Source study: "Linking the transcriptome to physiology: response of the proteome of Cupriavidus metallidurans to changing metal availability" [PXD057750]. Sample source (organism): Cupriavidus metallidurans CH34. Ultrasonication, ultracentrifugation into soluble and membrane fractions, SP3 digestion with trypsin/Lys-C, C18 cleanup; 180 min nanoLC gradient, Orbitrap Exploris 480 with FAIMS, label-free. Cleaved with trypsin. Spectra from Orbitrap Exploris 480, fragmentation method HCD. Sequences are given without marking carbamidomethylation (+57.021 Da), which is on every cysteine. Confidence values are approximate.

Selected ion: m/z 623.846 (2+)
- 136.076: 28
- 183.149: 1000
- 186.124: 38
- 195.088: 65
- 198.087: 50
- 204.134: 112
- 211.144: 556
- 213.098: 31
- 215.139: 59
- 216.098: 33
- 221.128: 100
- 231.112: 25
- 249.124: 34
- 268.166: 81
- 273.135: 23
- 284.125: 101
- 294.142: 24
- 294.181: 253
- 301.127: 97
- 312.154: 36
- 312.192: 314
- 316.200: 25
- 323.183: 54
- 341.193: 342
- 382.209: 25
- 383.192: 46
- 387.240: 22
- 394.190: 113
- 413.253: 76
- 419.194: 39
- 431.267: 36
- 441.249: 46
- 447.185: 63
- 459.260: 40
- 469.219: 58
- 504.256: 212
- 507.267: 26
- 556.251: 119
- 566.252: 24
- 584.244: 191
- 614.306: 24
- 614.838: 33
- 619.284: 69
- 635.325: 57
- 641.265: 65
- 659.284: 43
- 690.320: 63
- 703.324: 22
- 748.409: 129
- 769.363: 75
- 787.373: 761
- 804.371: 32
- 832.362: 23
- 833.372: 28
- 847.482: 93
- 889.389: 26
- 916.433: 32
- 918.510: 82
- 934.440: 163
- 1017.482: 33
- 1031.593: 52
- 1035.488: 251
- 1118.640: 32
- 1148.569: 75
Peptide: QSLAVLQQFGR
Posterior probability: 0.90
Next best: none found
Modified residues: none
Chemical formula: C55H91N17O16
Bond coverage: 7 of 10
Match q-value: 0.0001
Order not fixed by the main ion series: Q8-R11
Assigned peaks:
- 136.076: 28 <unassigned>
- 183.149: 1000 <unassigned>
- 186.124: 38 <unassigned>
- 195.088: 65 <unassigned>
- 198.087: 50 <b_2-H2O>
- 204.134: 112 <unassigned>
- 211.144: 556 <unassigned>
- 213.098: 31 <unassigned>
- 215.139: 59 <unassigned>
- 216.098: 33 <b_2>
- 221.128: 100 <unassigned>
- 231.112: 25 <unassigned>
- 249.124: 34 <unassigned>
- 268.166: 81 <unassigned>
- 273.135: 23 <unassigned>
- 284.125: 101 <unassigned>
- 294.142: 24 <unassigned>
- 294.181: 253 <unassigned>
- 301.127: 97 <unassigned>
- 312.154: 36 <b_3-NH3>
- 312.192: 314 <unassigned>
- 316.200: 25 <unassigned>
- 323.183: 54 <unassigned>
- 341.193: 342 <unassigned>
- 382.209: 25 <b_4-H2O>
- 383.192: 46 <b_4-NH3>
- 387.240: 22 <unassigned>
- 394.190: 113 <unassigned>
- 413.253: 76 <unassigned>
- 419.194: 39 <unassigned>
- 431.267: 36 <unassigned>
- 441.249: 46 <unassigned>
- 447.185: 63 <unassigned>
- 459.260: 40 <unassigned>
- 469.219: 58 <unassigned>
- 504.256: 212 <unassigned>
- 507.267: 26 <y_4>
- 556.251: 119 <unassigned>
- 566.252: 24 <unassigned>
- 584.244: 191 <unassigned>
- 614.306: 24 <unassigned>
- 614.838: 33 <precursor-H2O++>
- 619.284: 69 <unassigned>
- 635.325: 57 <y_5>
- 641.265: 65 <unassigned>
- 659.284: 43 <unassigned>
- 690.320: 63 <unassigned>
- 703.324: 22 <unassigned>
- 748.409: 129 <y_6>
- 769.363: 75 <unassigned>
- 787.373: 761 <unassigned>
- 804.371: 32 <unassigned>
- 832.362: 23 <unassigned>
- 833.372: 28 <unassigned>
- 847.482: 93 <y_7>
- 889.389: 26 <unassigned>
- 916.433: 32 <unassigned>
- 918.510: 82 <y_8>
- 934.440: 163 <unassigned>
- 1017.482: 33 <unassigned>
- 1031.593: 52 <y_9>
- 1035.488: 251 <unassigned>
- 1118.640: 32 <y_10>
- 1148.569: 75 <unassigned>